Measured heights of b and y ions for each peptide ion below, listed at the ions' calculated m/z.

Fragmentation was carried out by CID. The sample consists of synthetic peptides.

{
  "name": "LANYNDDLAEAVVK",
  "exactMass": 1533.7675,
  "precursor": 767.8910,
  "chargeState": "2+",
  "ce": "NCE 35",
  "productMz": [246.181, 299.171, 345.250, 416.287, 462.235, 480.256, 537.277, 545.329, 576.278, 616.366, 618.809, 675.830, 691.305, 711.349, 729.451, 806.332, 844.477, 919.416, 959.504, 990.453, 1073.547, 1119.495, 1190.532, 1236.611, 1289.601, 1350.654, 1388.669, 1421.691],
  "I": [990, 1177, 1077, 2690, 1429, 18, 40, 2524, 1005, 4385, 312, 6958, 1251, 1064, 1893, 712, 2947, 558, 4250, 562, 10000, 751, 812, 3064, 1088, 1425, 734, 103],
  "annotation": ["y2", "b3", "y3", "y4", "b4", "y9^2+", "y10^2+", "y5", "b5", "y6", "y11^2+", "y12^2+", "b6", "y13^2+", "y7", "b7", "y8", "b8", "y9", "b9", "y10", "b10", "b11", "y11", "b12", "y12", "b13", "y13"]
}

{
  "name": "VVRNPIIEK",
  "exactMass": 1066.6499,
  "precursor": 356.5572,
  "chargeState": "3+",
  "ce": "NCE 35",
  "productMz": [147.113, 178.126, 195.123, 199.144, 235.148, 251.665, 276.155, 283.674, 300.192, 340.216, 357.213, 389.239, 396.758, 435.264, 461.279, 469.288, 484.798, 502.324, 566.341, 599.376, 679.425, 713.419, 792.509],
  "I": [354, 6, 147, 362, 88, 4, 335, 3057, 1205, 4548, 31, 10000, 190, 3440, 139, 958, 1650, 191, 104, 61, 120, 2, 2],
  "annotation": ["y1", "b3^2+", "y3^2+", "b2", "b4^2+", "y4^2+", "y2", "b5^2+", "y5^2+", "b6^2+", "y6^2+", "y3", "b7^2+", "y7^2+", "b8^2+", "b4", "y8^2+", "y4", "b5", "y5", "b6", "y6", "b7"]
}

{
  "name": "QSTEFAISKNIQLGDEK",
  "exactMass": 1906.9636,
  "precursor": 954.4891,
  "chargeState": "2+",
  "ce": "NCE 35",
  "productMz": [276.155, 317.146, 391.182, 446.188, 448.204, 561.288, 566.304, 593.257, 610.320, 622.846, 658.364, 664.294, 674.349, 689.346, 730.891, 731.899, 759.402, 777.378, 796.420, 802.430, 816.915, 846.944, 864.410, 890.460, 916.473, 992.505, 1044.568, 1106.548, 1131.600, 1219.632, 1244.684, 1315.722, 1347.690, 1460.774, 1462.790, 1591.833, 1632.823, 1692.880, 1779.912],
  "I": [1237, 72, 552, 547, 2556, 1722, 100, 633, 179, 366, 312, 467, 501, 1411, 180, 2462, 1852, 773, 901, 759, 1948, 2247, 240, 3652, 4375, 342, 2286, 314, 10000, 1000, 2107, 2505, 915, 692, 793, 106, 2404, 145, 212],
  "annotation": ["y2", "b3", "y3", "b4", "y4", "y5", "y10^2+", "b5", "b11^2+", "y11^2+", "y12^2+", "b6", "b12^2+", "y6", "b13^2+", "y13^2+", "b14^2+", "b7", "y14^2+", "y7", "b15^2+", "y15^2+", "b8", "y16^2+", "y8", "b9", "y9", "b10", "y10", "b11", "y11", "y12", "b12", "b13", "y13", "y14", "b15", "y15", "y16"]
}